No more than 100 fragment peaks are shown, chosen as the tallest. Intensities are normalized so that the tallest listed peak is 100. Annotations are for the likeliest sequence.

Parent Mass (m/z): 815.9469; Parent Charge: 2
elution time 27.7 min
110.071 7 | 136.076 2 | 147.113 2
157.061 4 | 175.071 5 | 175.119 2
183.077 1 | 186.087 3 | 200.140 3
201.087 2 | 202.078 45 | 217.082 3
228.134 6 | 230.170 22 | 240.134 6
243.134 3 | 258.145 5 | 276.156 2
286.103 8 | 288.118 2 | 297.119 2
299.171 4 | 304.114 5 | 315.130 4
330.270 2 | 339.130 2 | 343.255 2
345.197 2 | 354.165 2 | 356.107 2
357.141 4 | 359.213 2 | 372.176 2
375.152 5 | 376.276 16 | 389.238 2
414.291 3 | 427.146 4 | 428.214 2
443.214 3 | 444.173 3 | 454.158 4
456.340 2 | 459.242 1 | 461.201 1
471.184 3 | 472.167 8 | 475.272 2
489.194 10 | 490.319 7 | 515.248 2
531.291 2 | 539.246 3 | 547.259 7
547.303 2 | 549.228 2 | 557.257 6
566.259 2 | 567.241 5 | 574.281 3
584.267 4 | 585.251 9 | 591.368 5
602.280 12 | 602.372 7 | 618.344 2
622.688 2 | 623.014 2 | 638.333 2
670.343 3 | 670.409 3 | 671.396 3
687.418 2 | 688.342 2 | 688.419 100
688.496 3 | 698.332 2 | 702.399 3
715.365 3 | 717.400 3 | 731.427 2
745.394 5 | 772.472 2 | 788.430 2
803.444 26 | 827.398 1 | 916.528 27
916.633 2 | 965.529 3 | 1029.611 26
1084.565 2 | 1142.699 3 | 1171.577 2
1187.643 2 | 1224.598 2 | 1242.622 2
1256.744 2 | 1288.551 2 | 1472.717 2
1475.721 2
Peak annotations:
| m/z | ion |
|---|---|
| 376.276 | y(1) +K(tmt) |
| 490.319 | y(2) +N |
| 591.368 | y(3) +T |
| 688.419 | y(4) +P |
| 803.444 | y(5) +D |
| 916.528 | y(6) +I |
| 1029.611 | y(7) +I |
| 1142.699 | y(8) +I |
| 1256.744 | y(9) +N |
| 175.071 | b(2) +SS |
| 304.114 | b(3) +E |
| 375.152 | b(4) +A |
| 489.194 | b(5) +N |
| 602.280 | b(6) +I |
| 715.365 | b(7) +I |
| 670.409 | y(4)-H2O |
| 671.396 | y(4)-NH3 |
| 157.061 | b(2)-H2O |
| 286.103 | b(3)-H2O |
| 357.141 | b(4)-H2O |
| 471.184 | b(5)-H2O |
| 472.167 | b(5)-NH3 |
| 584.267 | b(6)-H2O |
| 585.251 | b(6)-NH3 |
| 698.332 | b(7)-NH3 |
| 461.201 | a(5) |
| 574.281 | a(6) |
| 183.077 | internal EA-H2O |
| 186.087 | internal AN |
| 200.140 | internal NI-CO |
| 201.087 | internal EA |
| 217.082 | internal SE |
| 228.134 | internal NI |
| 288.118 | internal SEA |
| 297.119 | internal EAN-H2O |
| 299.171 | internal ANI |
| 315.130 | internal EAN |
| 428.214 | internal EANI |
| 230.170 | cleaved tag |
Possible peptides:
1. SSEANIIIDPTNK(tmt), probability 0.99
Mods: a TMT 6/10/11-plex tag on K13
Chemical formula: C67[13C]4H120N17[15N]O25
Theoretical neutral mass: 1629.8777 Da
Explained intensity: 64%
Backbone bonds with an ion: 11 of 12
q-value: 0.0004
Protein match: Glycoside hydrolase family 92 protein (EU348_17825, A0A411DRH7)
Location: 166-178
Precursor neutral mass: 1629.879 Da
Order not fixed by the main ion series: none

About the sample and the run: The analysed material came from Chryseobacterium sp. P567. A doxycycline-degrading bacterium, Chryseobacterium sp. WX1, was studied to understand the molecular basis of doxycycline degradation. Cells were grown in triplicate in degradation medium with or without doxycycline (50 mg/L) for 24 h, and proteomes were compared by TMT-labelled quantitative proteomics, with the pooled TMT sample fractionated into 14 runs. Sample conditions: strain: WX1; material: cells; time: 24 h; medium: doxycycline degradation medium. Proteolytic enzyme: trypsin. Instrument and fragmentation method: Orbitrap Exploris 480, HCD.